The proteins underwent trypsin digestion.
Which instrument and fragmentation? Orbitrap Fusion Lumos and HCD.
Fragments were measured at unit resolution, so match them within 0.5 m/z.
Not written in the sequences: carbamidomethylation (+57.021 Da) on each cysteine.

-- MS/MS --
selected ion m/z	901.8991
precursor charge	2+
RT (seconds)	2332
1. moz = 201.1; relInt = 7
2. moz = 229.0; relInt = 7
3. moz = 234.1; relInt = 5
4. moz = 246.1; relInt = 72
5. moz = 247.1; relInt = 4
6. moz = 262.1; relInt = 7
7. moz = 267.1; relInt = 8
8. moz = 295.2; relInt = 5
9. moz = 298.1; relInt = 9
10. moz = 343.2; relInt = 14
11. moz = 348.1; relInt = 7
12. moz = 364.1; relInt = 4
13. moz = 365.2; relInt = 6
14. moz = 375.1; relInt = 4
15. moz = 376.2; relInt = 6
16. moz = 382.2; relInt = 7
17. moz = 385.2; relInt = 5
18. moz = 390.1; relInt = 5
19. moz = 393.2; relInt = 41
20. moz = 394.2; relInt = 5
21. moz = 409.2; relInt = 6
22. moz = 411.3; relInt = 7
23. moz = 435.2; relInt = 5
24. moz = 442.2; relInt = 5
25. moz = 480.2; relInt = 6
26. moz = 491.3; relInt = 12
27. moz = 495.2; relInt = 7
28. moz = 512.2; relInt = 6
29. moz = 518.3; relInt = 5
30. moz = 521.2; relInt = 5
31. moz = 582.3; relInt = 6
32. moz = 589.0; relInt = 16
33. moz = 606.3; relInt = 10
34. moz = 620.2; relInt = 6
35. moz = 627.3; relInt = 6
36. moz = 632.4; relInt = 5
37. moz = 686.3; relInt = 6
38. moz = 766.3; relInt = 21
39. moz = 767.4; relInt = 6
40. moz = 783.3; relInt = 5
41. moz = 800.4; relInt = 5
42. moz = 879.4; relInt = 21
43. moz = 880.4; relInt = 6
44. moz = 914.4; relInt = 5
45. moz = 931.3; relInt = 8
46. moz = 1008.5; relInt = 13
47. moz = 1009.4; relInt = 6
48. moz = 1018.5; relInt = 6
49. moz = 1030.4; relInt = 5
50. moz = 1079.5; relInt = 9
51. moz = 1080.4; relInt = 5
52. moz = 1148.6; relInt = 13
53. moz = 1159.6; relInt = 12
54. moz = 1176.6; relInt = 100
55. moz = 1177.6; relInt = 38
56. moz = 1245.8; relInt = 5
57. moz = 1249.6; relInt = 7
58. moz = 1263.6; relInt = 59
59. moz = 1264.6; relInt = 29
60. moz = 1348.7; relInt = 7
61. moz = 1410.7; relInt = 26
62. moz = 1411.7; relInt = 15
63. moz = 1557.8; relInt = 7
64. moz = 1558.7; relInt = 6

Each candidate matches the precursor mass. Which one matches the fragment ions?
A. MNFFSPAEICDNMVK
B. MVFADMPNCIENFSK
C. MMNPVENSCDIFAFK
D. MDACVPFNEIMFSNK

Pick A, MNFFSPAEICDNMVK. Ion types: b and y; matched: 15 for A, 3 for B, 2 for C and 5 for D.

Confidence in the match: high
Ions assigned: 229.0 -> b(2)-NH3; 246.1 -> b(2); 365.2 -> a(3); 375.1 -> b(3)-H2O; 376.2 -> b(3)-NH3; 393.2 -> b(3); 394.2 -> b(3) iso1; 491.3 -> y(4); 512.2 -> a(4); 589.0 -> y(10)++; 606.3 -> y(5); 627.3 -> b(5); 632.4 -> y(11)++; 766.3 -> y(6); 879.4 -> y(7); 880.4 -> y(7) iso1; 1008.5 -> y(8); 1009.4 -> y(8) iso1; 1079.5 -> y(9); 1080.4 -> y(9) iso1; 1159.6 -> y(10)-NH3; 1176.6 -> y(10); 1177.6 -> y(10) iso1; 1263.6 -> y(11); 1264.6 -> y(11) iso1; 1410.7 -> y(12); 1411.7 -> y(12) iso1; 1557.8 -> y(13); 1558.7 -> y(13) iso1